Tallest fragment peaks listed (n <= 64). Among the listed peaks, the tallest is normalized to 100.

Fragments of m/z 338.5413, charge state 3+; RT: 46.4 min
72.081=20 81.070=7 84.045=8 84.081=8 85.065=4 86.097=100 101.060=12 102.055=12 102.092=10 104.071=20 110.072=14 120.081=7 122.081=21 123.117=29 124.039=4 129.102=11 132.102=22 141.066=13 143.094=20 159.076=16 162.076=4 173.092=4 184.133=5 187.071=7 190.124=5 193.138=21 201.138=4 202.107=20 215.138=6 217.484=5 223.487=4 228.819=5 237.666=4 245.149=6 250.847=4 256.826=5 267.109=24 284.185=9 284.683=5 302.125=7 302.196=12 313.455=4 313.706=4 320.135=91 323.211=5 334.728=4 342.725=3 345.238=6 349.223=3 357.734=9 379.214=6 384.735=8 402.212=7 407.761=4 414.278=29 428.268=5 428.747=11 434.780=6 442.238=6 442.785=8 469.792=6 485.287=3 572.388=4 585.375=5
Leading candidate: GELQRKIGL [85%]
Molecular formula: C44H80N14O13
Intensity explained: 29%
From protein: C2 domain-containing protein 5 (C2CD5, Q86YS7)
Position in protein: 201-209
Organism: Homo sapiens
Identified fragments:
72.081=20[?] 81.070=7[?] 84.045=8[imm E-18] 84.081=8[imm K-17] 85.065=4[?] 86.097=100[imm L/I] 101.060=12[?] 102.055=12[imm E] 102.092=10[?] 104.071=20[?] 110.072=14[?] 120.081=7[?] 122.081=21[?] 123.117=29[?] 124.039=4[?] 129.102=11[?] 132.102=22[y(1)] 141.066=13[?] 143.094=20[?] 159.076=16[a(2)] 162.076=4[?] 173.092=4[?] 184.133=5[?] 187.071=7[b(2)] 190.124=5[?] 193.138=21[?] 201.138=4[?] 202.107=20[?] 215.138=6[?] 217.484=5[?] 223.487=4[?] 228.819=5[?] 237.666=4[?] 245.149=6[?] 250.847=4[?] 256.826=5[?] 267.109=24[?] 284.185=9[?] 284.683=5[?] 302.125=7[?] 302.196=12[?] 313.455=4[?] 313.706=4[?] 320.135=91[?] 323.211=5[?] 334.728=4[?] 342.725=3[?] 345.238=6[?] 349.223=3[y(6)-17^2] 357.734=9[y(6)^2] 379.214=6[?] 384.735=8[?] 402.212=7[?] 407.761=4[?] 414.278=29[y(7)^2] 428.268=5[?] 428.747=11[?] 434.780=6[?] 442.238=6[?] 442.785=8[?] 469.792=6[y(8)-18^2] 485.287=3[?] 572.388=4[?] 585.375=5[?]

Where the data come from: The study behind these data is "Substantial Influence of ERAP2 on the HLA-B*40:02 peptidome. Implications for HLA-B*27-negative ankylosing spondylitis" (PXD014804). Taxonomy: Homo sapiens. Sample details: strain: HMy2.C1R transfected with HLA-B*40:02; material: B lymphoblastoid cells; extract: HLA class I-bound peptides (W6/32 immunoaffinity, acid elution). Proteolytic digestion was not part of the sample preparation. Setup: Q Exactive, HCD.